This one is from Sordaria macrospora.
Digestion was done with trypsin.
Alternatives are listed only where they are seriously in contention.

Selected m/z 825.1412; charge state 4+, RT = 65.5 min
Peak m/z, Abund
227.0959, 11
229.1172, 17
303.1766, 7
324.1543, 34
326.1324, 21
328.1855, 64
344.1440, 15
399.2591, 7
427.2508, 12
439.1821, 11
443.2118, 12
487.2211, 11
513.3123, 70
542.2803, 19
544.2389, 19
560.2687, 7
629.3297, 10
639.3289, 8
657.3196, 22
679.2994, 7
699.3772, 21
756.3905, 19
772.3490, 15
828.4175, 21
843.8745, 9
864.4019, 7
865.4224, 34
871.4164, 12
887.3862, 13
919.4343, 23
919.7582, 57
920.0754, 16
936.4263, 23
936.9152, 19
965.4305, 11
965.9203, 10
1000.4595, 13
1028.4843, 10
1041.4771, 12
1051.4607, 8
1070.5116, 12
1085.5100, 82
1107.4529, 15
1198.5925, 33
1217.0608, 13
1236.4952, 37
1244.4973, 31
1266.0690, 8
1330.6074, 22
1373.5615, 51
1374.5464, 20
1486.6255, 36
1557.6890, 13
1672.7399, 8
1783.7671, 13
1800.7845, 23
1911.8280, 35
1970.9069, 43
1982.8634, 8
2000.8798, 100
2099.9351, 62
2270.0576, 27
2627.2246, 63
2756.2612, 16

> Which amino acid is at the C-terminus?
R, that is, arginine.

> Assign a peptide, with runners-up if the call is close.
VVEVDPPEYGIVAQDTVIHC(gsh)EGEPIQR
ID confidence: 90%

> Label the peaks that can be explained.
- internal VE, 229.1172
- y2, 303.1766
- internal PPE, 324.1543
- internal EVD-H2O, 326.1324
- b3, 328.1855
- internal EVD, 344.1440
- a4, 399.2591
- b4, 427.2508
- internal DPPE, 439.1821
- internal VEVD, 443.2118
- y4, 513.3123
- b5, 542.2803
- internal PPEYG, 544.2389
- internal PEYGI, 560.2687
- b6, 639.3289
- internal PPEYGI, 657.3196
- y6, 699.3772
- y7, 828.4175
- y12++, 843.8745
- b8, 865.4224
- y22+++, 919.4343
- y14++, 965.4305
- b9, 1028.4843
- y16-H2O++, 1041.4771
- b10, 1085.5100
- b11, 1198.5925
- y19++, 1217.0608
- y8, 1236.4952
- y9, 1373.5615
- y10, 1486.6255
- y13-H2O, 1783.7671
- y14-H2O, 1911.8280
- y15-H2O, 1982.8634
- y15, 2000.8798
- y16, 2099.9351
- y18, 2270.0576
- y22, 2756.2612